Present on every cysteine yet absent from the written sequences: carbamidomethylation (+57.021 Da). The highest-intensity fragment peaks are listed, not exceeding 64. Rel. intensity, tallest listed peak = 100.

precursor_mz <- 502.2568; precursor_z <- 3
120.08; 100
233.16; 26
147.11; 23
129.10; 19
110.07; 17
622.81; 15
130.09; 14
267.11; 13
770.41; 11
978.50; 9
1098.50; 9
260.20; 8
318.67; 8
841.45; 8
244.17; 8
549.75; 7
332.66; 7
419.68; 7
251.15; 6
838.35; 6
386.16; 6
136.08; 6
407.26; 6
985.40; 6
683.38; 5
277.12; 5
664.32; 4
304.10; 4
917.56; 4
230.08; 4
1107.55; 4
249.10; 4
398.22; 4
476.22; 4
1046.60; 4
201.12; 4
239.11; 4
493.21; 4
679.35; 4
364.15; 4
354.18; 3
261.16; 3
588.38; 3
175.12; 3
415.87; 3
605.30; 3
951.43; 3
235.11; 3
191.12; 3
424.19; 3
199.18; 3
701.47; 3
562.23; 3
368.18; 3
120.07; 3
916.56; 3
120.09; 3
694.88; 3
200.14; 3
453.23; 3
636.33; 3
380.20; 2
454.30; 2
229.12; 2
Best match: FLHEHASFEFLK
Posterior probability: 99%
Also possible: -
Mods: none
Chemical formula: C73H101N17O18
Calculated mass: 1503.7510 Da
Mass error: -1.6 ppm
Matched intensity: 75%
Bond coverage: 10 of 11
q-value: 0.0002
Observed mass: 1503.749 Da
Stretches of unproven order: F8-E9
Labelled peaks: {"imm(H)": 110.07, "imm(F)": 120.08, "y1-H2O": 129.10, "y1-NH3": 130.09, "y1": 147.11, "a2": 233.16, "internal-SF": 235.11, "internal-HE-CO": 239.11, "internal-HE-H2O": 249.10, "internal-LH": 251.15, "y2": 260.20, "b2": 261.16, "internal-HE": 267.11, "internal-FE": 277.12, "b5++": 332.66, "internal-SFE": 364.15, "b6++": 368.18, "b3": 398.22, "y3": 407.26, "internal-FEF": 424.19, "y11+++": 453.23, "b8-H2O++": 476.22, "b9++": 549.75, "y10++": 622.81, "a5": 636.33, "b5": 664.32, "y11++": 679.35, "y5": 683.38, "y6": 770.41, "y7": 841.45, "y8": 978.50, "b9": 1098.50, "y9": 1107.55}

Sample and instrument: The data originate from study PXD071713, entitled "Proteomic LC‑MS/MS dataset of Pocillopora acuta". Species: Pocillopora acuta. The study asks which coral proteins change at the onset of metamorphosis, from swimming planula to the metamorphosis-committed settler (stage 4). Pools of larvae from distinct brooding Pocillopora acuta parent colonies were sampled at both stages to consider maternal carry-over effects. Recorded for this sample: material: whole larvae (pool of 10); time: stage 4 settler. The peptides result from digestion with trypsin. Tandem mass spectra were obtained on Q Exactive HF by means of HCD fragmentation.